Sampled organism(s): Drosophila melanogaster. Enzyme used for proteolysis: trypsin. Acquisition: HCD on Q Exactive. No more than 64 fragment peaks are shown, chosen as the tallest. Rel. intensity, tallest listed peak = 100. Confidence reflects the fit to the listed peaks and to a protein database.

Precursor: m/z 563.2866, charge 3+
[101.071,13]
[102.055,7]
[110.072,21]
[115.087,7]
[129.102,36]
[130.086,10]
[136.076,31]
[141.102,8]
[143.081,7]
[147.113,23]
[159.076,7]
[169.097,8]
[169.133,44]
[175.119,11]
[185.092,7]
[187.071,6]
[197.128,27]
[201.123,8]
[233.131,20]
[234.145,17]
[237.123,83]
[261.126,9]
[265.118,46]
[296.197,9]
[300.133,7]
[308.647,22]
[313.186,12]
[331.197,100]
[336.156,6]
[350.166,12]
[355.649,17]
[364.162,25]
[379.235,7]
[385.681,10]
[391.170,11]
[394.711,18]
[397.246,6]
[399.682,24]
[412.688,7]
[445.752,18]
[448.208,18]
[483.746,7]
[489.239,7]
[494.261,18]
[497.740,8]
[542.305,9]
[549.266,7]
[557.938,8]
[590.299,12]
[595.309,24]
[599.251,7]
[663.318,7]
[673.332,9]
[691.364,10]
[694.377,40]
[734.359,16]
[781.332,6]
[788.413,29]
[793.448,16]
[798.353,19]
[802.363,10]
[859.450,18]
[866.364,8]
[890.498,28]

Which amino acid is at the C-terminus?
Lysine, i.e. K.

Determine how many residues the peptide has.
15 residues in total.

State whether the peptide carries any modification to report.
The answer is yes: oxidation on M3.

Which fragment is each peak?
y1+ +K at 147.113 | y2+ +S at 234.145 | y3+ +P at 331.197 | y4+ +Y at 494.261 | y5+ +T at 595.309 | y6+ +V at 694.377 | y7+ +V at 793.448 | y8+ +P at 890.498 | y8++ at 445.752 | b5++ at 300.133 | b6++ +Q at 364.162 | b7+ +A at 798.353 | b7++ at 399.682 | b8++ +P at 448.208 | b9++ +V at 497.740 | y1-H2O+ at 129.102 | y1-NH3+ at 130.086 | y3-H2O+ at 313.186 | b6-CH4SO+ at 663.318 | b6-NH3++ at 355.649 | b7-CH4SO+ at 734.359 | b7-NH3+ at 781.332 | b7-NH3++ at 391.170 | AP-CO internal at 141.102 | AP internal at 169.097 | PV-CO internal at 169.133 | PS internal at 185.092 | PV internal at 197.128 | VT internal at 201.123 | TY-CO internal at 237.123 | TY internal at 265.118 | PVV internal at 296.197 | PVVT internal at 397.246 | immonium Q at 101.071 | immonium E at 102.055 | immonium H at 110.072 | immonium Y at 136.076

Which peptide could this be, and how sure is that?
KEM(ox)HGQAPVVTYPSK (0.99)

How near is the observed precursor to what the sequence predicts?
Since the calculated m/z is 563.2873, the error works out to -1.2 ppm.

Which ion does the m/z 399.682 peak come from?
The ion observed at m/z 399.682 is b7++. It represents the first 7 residues (KEMHGQA), charge 2+.